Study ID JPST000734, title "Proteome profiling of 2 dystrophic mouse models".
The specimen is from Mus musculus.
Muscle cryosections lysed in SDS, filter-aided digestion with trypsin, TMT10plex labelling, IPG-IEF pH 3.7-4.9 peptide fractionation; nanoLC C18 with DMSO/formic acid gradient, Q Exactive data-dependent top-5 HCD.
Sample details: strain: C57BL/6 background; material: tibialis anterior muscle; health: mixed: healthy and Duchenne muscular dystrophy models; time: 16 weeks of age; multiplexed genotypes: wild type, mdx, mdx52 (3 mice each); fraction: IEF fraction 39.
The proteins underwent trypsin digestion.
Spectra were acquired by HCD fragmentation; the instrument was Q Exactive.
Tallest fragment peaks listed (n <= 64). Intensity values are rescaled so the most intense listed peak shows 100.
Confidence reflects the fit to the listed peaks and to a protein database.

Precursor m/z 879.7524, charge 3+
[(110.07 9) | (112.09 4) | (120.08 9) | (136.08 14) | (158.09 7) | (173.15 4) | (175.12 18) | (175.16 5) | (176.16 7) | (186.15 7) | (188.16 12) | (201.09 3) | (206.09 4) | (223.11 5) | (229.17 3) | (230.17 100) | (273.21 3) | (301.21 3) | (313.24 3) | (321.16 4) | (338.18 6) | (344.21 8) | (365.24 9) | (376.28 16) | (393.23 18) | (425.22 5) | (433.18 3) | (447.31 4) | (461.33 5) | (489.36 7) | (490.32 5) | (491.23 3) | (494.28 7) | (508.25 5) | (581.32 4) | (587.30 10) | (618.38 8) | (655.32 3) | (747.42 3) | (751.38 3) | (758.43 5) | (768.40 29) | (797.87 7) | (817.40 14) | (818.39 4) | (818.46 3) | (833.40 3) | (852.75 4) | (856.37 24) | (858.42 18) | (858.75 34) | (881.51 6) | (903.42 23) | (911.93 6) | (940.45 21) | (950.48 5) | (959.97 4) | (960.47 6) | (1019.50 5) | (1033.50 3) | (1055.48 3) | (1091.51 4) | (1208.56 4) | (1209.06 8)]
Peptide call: [TMT6plex]-YTSC[Carbamidomethyl]DTGFK[TMT6plex]DGDLFM[Oxidation]SYR, 99%
Mods: a TMT 6/10/11-plex tag on the N-terminus, carbamidomethylation on C4, a TMT 6/10/11-plex tag on K9 and oxidation on M15
Monoisotopic mass: 2636.2293 Da
Explained intensity: 66%
Cleavages seen: 11 of 17
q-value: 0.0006
Protein: Cytosolic purine 5'-nucleotidase (Nt5c2, Q3V1L4)
Location: 178-195
Taxon: Mus musculus
Neutral mass: 2636.235 Da
Stretches of unproven order: C4-D5, T6-D10, G11-D12
Matched peaks: 175.12 -> y1 | 338.18 -> y2 | 425.22 -> y3 | 393.23 -> b1 | 494.28 -> b2 | 581.32 -> b3 | 856.37 -> b5 | 817.40 -> b10^2 | 903.42 -> b12^2 | 959.97 -> b13^2 | 1033.50 -> b14^2 | 158.09 -> y1-NH3 | 321.16 -> y2-NH3 | 508.25 -> y4-CH4SO | 655.32 -> y5-CH4SO | 768.40 -> y6-CH4SO | 940.45 -> y8-CH4SO | 1055.48 -> y9-CH4SO | 751.38 -> b9-NH3^2 | 365.24 -> a1 | 858.42 -> parent-CH4SO^3 | 112.09 -> imm(R-NH3) | 120.08 -> imm(F) | 136.08 -> imm(Y) | 230.17 -> cleaved tag | 858.75 -> parent-CH4SO^3 iso1 | 960.47 -> b13^2 iso1